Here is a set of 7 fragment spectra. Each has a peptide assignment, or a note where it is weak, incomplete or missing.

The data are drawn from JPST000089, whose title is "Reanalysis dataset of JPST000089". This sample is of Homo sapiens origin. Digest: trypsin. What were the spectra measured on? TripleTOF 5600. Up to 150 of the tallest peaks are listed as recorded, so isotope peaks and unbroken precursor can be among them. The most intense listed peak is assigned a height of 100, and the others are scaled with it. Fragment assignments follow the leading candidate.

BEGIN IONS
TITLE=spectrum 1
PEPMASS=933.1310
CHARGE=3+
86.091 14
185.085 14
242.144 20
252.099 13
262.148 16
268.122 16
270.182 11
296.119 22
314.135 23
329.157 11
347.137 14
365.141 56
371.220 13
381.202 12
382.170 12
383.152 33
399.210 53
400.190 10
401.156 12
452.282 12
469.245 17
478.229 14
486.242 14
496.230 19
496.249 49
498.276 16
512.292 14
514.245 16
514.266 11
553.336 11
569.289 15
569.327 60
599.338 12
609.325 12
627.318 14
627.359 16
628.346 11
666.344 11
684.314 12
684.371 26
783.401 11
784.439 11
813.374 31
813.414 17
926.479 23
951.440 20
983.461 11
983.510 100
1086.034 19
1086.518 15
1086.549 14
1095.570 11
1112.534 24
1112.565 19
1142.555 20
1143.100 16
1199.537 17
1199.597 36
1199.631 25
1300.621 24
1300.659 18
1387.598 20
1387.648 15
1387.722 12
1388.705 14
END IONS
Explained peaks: 262.15 is y2 +SR, 399.21 is y3 +H, 498.28 is y4 +V, 569.33 is y5 +A, 813.37 is y7 +ED, 926.48 is y8 +L, 983.51 is y9 +G, 1112.53 is y10 +E, 1300.62 is y12 +TS, 1387.65 is y13 +S, 951.44 is y18²⁺, 1086.03 is y21²⁺ +GVL, 1142.56 is y22²⁺ +L, 314.14 is b3 +DPT, 514.25 is b5 +SL, 381.20 is y3-H2O, 296.12 is b3-H2O, 383.15 is b4-H2O, 496.25 is b5-H2O, 609.33 is b6-H2O, 666.34 is b7-H2O, 270.18 is LGV internal
Ranking: {"DPTSLLGVLQAEADSTSEGLEDAVHSR": "99%"}
Molecular formula: C116H189N33O47
Precursor error: +10.6 ppm
Intensity explained: 47%

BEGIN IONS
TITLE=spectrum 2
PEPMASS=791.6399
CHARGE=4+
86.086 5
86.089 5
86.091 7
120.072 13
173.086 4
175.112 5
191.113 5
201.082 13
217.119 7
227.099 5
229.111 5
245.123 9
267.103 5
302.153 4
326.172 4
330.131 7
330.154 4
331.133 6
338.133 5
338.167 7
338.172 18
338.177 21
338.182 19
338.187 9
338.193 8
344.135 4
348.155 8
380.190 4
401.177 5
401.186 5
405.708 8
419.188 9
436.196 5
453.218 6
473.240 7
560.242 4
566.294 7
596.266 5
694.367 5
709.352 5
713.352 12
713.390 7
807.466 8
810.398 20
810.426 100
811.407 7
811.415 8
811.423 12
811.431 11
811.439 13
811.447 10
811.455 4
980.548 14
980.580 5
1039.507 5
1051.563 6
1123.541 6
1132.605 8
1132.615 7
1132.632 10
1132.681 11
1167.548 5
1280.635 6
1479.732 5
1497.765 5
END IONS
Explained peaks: 338.18 is y2 +YR, 566.29 is y4 +LD, 713.35 is y5 +F, 810.43 is y6 +P, 405.71 is y6²⁺, 1051.56 is y9 +AGI, 348.16 is b3 +EAF, 419.19 is b4 +A, 401.19 is b4-H2O, 1479.73 is b13-H2O, 380.19 is IHE internal, 473.24 is PFLD internal, 811.42 is y6 isotope
Ranking: {"EAFAELQTDIHELTNDLDGAGIPFLDYR": "90%"}
Molecular formula: C141H211N35O48
Precursor error: +5.0 ppm
Intensity explained: 34%

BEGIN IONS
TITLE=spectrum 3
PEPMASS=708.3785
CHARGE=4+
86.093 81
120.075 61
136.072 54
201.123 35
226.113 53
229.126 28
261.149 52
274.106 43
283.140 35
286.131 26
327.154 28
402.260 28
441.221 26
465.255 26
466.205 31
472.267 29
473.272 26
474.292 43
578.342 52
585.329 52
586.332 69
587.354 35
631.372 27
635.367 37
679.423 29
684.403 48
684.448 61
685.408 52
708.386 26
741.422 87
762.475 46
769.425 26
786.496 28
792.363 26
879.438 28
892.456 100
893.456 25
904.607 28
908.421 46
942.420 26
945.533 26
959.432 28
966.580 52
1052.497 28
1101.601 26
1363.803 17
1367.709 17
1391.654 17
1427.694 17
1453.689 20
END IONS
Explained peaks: 892.46 is y7, 1052.50 is y8 +C[Carbamidomethyl], 585.33 is b5, 684.40 is b6 +V, 741.42 is b7 +G, 631.37 is b12-H2O²⁺, 893.46 is y7 isotope
Ranking: {"RLDSIVGPQLTVLASDIC[Carbamidomethyl]EQFNINK": "60%"}

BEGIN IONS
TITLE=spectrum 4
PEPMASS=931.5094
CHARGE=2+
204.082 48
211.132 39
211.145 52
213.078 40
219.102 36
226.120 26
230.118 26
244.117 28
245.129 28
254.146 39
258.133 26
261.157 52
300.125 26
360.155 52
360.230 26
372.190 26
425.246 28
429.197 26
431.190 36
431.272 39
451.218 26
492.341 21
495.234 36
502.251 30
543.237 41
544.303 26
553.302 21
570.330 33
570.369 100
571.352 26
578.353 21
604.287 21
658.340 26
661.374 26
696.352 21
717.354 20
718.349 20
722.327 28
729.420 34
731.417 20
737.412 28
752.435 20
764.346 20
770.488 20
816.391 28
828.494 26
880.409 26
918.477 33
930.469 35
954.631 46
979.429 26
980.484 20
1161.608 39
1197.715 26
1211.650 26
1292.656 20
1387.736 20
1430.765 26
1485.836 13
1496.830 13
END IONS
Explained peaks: 261.16 is y2 +NK, 360.23 is y3 +V, 570.37 is y5 +PL, 770.49 is y7 +SI, 1197.72 is y11, 722.33 is b7, 979.43 is b9 +WA, 1292.66 is b12 +LSI
Ranking: {"YPDFAAGWALSIPLVNK": "90%"}
Molecular formula: C90H132N20O23
Precursor error: +14.4 ppm
Intensity explained: 16%

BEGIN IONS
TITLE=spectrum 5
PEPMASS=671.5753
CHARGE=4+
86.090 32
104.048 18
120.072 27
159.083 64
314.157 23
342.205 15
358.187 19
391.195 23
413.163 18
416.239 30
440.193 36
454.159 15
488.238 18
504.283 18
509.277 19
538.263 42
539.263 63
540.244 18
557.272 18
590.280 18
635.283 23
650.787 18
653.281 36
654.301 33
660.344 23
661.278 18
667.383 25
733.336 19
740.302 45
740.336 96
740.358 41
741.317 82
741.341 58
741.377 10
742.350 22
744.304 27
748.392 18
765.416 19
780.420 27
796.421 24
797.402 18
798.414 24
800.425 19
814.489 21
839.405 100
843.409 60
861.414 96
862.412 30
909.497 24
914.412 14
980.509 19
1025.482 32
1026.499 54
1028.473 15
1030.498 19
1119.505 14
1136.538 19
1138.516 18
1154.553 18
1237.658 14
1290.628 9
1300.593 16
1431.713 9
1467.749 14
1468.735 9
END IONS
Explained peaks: 391.20 is y3 +SER, 538.26 is y4 +F, 653.28 is y5 +D, 740.34 is y6 +S, 839.41 is y7 +V, 1025.48 is y8 +W, 661.28 is b5, 635.28 is y5-H2O, 744.30 is b6-H2O, 1300.59 is b12-H2O, 650.79 is b12-H2O²⁺, 914.41 is b16-NH3²⁺, 1138.52 is b20-NH3²⁺, 741.34 is y6 isotope, 742.35 is y6 2nd isotope
Ranking: {"SWSHYTVPAGMTVIQWVSDFSER": "90%"}
Molecular formula: C122H175N31O36S
Precursor error: +6.9 ppm
Intensity explained: 29%

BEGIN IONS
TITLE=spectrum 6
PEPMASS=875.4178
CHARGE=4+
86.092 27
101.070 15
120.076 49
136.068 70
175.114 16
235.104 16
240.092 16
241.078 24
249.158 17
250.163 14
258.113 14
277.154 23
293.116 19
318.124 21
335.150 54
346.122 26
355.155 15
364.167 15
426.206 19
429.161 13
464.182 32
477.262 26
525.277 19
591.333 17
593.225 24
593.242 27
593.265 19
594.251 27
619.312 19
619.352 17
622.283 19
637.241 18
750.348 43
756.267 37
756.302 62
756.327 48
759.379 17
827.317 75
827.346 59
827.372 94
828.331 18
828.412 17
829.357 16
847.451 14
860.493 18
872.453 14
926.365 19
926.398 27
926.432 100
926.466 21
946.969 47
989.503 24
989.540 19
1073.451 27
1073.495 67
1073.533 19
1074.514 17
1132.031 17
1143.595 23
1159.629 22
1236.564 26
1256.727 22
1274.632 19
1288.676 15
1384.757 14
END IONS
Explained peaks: 335.15 is y2 +C[Carbamidomethyl]R, 593.24 is y4 +EE, 756.30 is y5 +Y, 827.35 is y6 +A, 926.40 is y7 +V, 1073.50 is y8 +F, 1236.56 is y9 +Y, 277.15 is b2 +LY, 622.28 is b5 +SEE, 750.35 is b6 +Q, 946.97 is b17²⁺, 1132.03 is b20²⁺ +LQE, 318.12 is y2-NH3, 829.36 is b7-H2O, 249.16 is a2, 101.07 is imm. Q
Ranking: {"LYSEEQPQEAVPHLEAALQEYFVAYEEC[Carbamidomethyl]R": "90%"}
Molecular formula: C156H228N38O52S
Precursor error: +9.6 ppm
Intensity explained: 30%

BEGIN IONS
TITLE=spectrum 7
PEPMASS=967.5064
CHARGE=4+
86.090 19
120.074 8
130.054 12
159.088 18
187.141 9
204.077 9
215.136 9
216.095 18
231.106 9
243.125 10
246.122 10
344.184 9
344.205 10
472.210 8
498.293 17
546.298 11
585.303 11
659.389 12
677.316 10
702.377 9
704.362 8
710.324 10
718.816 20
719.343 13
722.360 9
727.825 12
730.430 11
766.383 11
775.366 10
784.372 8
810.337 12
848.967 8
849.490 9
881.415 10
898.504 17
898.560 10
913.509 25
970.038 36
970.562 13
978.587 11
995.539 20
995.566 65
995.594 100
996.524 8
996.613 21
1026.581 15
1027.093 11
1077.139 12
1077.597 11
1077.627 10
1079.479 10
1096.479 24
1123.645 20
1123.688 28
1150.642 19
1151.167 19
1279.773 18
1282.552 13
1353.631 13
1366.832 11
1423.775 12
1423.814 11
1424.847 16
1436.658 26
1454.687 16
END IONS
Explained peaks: 546.30 is y5, 659.39 is y6 +L, 730.43 is y7 +A, 898.50 is y9 +PA, 995.57 is y10 +P, 498.29 is y10²⁺, 1123.65 is y11 +K, 1279.77 is y13 +GV, 1423.81 is y15 +GS, 848.97 is y17²⁺ +C[Carbamidomethyl]I, 970.04 is y19²⁺ +LE, 1026.58 is y20²⁺ +L, 1150.64 is y22²⁺ +FT, 216.10 is b2 +TN, 472.21 is b5 +AAN, 585.30 is b6 +I, 722.36 is b7 +H, 1096.48 is b11, 1282.55 is b12 +W, 727.83 is b14²⁺ +AT, 784.37 is b15²⁺ +L, 704.36 is b7-H2O, 1436.66 is b14-H2O, 718.82 is b14-H2O²⁺, 775.37 is b15-H2O²⁺
Ranking: {"TNAANIHSGDDWATLFTLLEC[Carbamidomethyl]IGSGVKPPAALQATAR": "99%"}
Molecular formula: C169H268N48O54S
Precursor error: +14.0 ppm
Intensity explained: 42%